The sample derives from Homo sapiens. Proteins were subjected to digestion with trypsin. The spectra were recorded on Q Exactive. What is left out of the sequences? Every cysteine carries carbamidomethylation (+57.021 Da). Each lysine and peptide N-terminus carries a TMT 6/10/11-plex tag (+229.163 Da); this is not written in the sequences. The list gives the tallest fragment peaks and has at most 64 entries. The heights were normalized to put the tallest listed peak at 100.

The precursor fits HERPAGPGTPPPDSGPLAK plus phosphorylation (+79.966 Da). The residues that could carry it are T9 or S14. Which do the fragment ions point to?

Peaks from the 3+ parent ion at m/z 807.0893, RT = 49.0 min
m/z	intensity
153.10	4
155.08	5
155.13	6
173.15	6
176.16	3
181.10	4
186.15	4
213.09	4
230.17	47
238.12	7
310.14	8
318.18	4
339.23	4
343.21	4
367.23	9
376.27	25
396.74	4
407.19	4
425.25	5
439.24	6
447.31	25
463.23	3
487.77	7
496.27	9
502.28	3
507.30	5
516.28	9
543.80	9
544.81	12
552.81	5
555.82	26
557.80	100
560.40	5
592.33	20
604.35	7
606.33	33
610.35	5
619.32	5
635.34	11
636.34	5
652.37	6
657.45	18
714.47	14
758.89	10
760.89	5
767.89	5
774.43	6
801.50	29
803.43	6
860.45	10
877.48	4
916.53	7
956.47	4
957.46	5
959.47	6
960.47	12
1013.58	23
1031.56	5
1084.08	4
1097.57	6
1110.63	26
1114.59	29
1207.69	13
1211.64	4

The modification lies on T9, hence HERPAGPGT(+79.97)PPPDSGPLAK. A modification at T9 accounts for y9^2 at 555.82, y6 at 801.50 and y9 at 1110.63, whereas one at S14 does not.

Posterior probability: 0.99
Fragment annotation:
- 557.80: b9-H3PO4^2
- 230.17: intact tag
- 606.33: b10-H3PO4^2
- 1114.59: b9-H3PO4
- 801.50: y6
- 555.82: y9^2
- 1110.63: y9
- 447.31: y2
- 376.27: y1
- 1013.58: y8
- 657.45: y4
- 714.47: y5
- 1207.69: y10
- 635.34: b3-NH3
- 860.45: b6-NH3
- 367.23: b1
- 496.27: b2
- 516.28: b8^2
- 310.14: internal-PPD
- 916.53: y7
- 487.77: b7^2
- 604.35: y10^2
- 439.24: b6^2
- 774.43: p-H3PO4^3
- 652.37: b3
- 803.43: b5-NH3
- 507.30: y8^2
- 760.89: b13-H3PO4^2
- 560.40: y3
- 1031.56: b8
- 155.08: internal-GP
- 877.48: b6
- 407.19: internal-PPPD
- 339.23: a1
- 318.18: b3-NH3^2
- 1211.64: b10-H3PO4
- 213.09: internal-PD